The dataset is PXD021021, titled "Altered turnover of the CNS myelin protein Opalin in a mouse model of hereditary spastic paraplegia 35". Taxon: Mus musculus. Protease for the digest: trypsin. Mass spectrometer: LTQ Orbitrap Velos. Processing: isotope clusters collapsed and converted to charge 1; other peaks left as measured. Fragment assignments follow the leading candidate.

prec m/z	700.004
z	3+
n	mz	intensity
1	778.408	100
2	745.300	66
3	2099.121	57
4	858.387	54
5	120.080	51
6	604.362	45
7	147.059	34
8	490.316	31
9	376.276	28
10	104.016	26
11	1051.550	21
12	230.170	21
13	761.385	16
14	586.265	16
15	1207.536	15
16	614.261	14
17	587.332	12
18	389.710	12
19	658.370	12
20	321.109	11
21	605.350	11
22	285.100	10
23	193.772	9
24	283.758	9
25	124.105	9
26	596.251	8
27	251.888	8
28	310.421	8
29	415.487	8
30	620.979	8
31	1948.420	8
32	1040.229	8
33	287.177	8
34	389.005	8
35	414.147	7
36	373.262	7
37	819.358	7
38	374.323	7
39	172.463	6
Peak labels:
y1 +K[+229.1629]: 376.276
y2 +N: 490.316
y3 +N: 604.362
y4 +C[+71.0371]: 778.408
y4 2+: 389.710
b2 +M[+15.9949]H: 285.100
b3 +E: 414.147
b5 +SL: 614.261
b6 +M: 745.300
b7 +L: 858.387
y3-NH3: 587.332
y4-NH3: 761.385
b5-H2O: 596.251
a5: 586.265
imm(F): 120.080
cleaved tag: 230.170
Likeliest peptide: M[+15.9949]HESLMLFDSIC[+71.0371]NNK[+229.1629] - 0.99
Elemental formula: C86[13C]4H145N22[15N]O28S3
Calculated monoisotopic mass: 2096.9896 Da
Share of listed intensity explained: 62%
Cleavages seen: 9 of 14
Protein: Guanine nucleotide-binding protein G(o) subunit alpha (Gnao1, P18872)
Location: 244-258